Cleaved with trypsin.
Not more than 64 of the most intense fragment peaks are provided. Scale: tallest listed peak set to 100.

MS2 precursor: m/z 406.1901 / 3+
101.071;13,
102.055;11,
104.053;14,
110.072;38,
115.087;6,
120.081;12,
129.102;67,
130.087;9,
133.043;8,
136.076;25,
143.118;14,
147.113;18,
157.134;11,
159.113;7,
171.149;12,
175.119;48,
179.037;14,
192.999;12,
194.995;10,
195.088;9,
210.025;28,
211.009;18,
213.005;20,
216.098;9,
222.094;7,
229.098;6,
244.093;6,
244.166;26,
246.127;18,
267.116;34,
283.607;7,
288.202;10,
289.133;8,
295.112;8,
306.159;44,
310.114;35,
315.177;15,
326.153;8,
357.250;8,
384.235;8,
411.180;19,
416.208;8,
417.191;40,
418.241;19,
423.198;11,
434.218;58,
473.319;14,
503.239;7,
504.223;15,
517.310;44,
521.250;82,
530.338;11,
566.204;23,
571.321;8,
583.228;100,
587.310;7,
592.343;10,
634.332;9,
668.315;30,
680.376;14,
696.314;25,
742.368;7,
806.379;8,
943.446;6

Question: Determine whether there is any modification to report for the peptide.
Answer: Yes. Modification(s): carbamidomethylation on C1.

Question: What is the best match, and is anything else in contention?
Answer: C(cam)IHGDLSQMR
Reliability: 0.99

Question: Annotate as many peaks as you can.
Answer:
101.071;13 immonium Q,
102.055;11 unassigned,
104.053;14 immonium M,
110.072;38 immonium H,
115.087;6 unassigned,
120.081;12 unassigned,
129.102;67 unassigned,
130.087;9 unassigned,
133.043;8 a1,
136.076;25 unassigned,
143.118;14 unassigned,
147.113;18 unassigned,
157.134;11 unassigned,
159.113;7 unassigned,
171.149;12 unassigned,
175.119;48 y1,
179.037;14 unassigned,
192.999;12 unassigned,
194.995;10 unassigned,
195.088;9 int(HG),
210.025;28 unassigned,
211.009;18 unassigned,
213.005;20 unassigned,
216.098;9 int(SQ),
222.094;7 unassigned,
229.098;6 unassigned,
244.093;6 unassigned,
244.166;26 unassigned,
246.127;18 a2,
267.116;34 unassigned,
283.607;7 unassigned,
288.202;10 unassigned,
289.133;8 y2-NH3,
295.112;8 unassigned,
306.159;44 y2,
310.114;35 int(HGD),
315.177;15 unassigned,
326.153;8 unassigned,
357.250;8 unassigned,
384.235;8 unassigned,
411.180;19 b3,
416.208;8 y3-H2O,
417.191;40 y3-NH3,
418.241;19 unassigned,
423.198;11 int(IHGD),
434.218;58 y3,
473.319;14 unassigned,
503.239;7 y4-H2O,
504.223;15 y4-NH3,
517.310;44 unassigned,
521.250;82 y4,
530.338;11 unassigned,
566.204;23 unassigned,
571.321;8 unassigned,
583.228;100 b5,
587.310;7 unassigned,
592.343;10 unassigned,
634.332;9 y5,
668.315;30 a6,
680.376;14 unassigned,
696.314;25 b6,
742.368;7 unassigned,
806.379;8 y7,
943.446;6 y8

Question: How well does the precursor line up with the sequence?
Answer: Referenced to the computed m/z of 406.1902, the error is -0.3 ppm.

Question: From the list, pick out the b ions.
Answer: b3, b5 and b6.